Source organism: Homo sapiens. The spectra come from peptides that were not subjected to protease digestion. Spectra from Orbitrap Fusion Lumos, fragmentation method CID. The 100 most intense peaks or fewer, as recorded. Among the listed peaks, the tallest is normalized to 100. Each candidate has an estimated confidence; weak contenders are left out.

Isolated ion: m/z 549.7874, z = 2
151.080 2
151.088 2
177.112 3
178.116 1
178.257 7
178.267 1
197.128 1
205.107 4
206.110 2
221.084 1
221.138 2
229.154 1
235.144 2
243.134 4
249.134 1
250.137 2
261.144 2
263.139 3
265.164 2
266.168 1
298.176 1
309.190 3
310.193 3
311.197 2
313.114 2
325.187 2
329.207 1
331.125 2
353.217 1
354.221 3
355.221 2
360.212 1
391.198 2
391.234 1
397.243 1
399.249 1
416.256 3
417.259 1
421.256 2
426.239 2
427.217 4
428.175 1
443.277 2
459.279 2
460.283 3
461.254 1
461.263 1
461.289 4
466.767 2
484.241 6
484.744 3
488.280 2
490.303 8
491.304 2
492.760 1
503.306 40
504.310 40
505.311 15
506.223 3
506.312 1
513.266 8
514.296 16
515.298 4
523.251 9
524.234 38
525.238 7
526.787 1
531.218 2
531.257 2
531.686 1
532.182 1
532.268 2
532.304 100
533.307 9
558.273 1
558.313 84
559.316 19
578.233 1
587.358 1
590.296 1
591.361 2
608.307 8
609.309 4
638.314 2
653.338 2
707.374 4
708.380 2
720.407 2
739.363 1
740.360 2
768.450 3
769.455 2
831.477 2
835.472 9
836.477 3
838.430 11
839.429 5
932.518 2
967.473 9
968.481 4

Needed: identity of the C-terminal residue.
L/I (leucine or isoleucine).

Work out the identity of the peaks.
y5 at 558.313 | b5-NH3 at 524.234 | y5 13C at 559.316 | b8 at 838.430 | b5-H2O at 523.251 | b9 at 967.473 | b5-NH3 13C at 525.238 | b8 13C at 839.429 | y2-H2O at 243.134 | int(PTVE) at 427.217 | b9 13C at 968.481 | y7 at 768.450 | b3-H2O at 313.114 | y2 at 261.144 | int(NPL) at 325.187 | b3 at 331.125 | b6 at 638.314 | y7 13C at 769.455 | y3 at 360.212 | b4 at 428.175 | y4 at 461.263 | b7 at 739.363 | int(PTV) at 298.176

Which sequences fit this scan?
SENPLPTVEI - 0.99

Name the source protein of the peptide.
SWI/SNF-related matrix-associated actin-dependent regulator of chromatin subfamily B member 1 (SMARCB1, Q12824), residues 329 to 338.

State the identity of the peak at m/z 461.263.
m/z: 461.263 | Ion: y4 | Description: the last 4 residues (TVEI), charge 1+

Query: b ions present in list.
b3, b4, b6, b7, b8 and b9.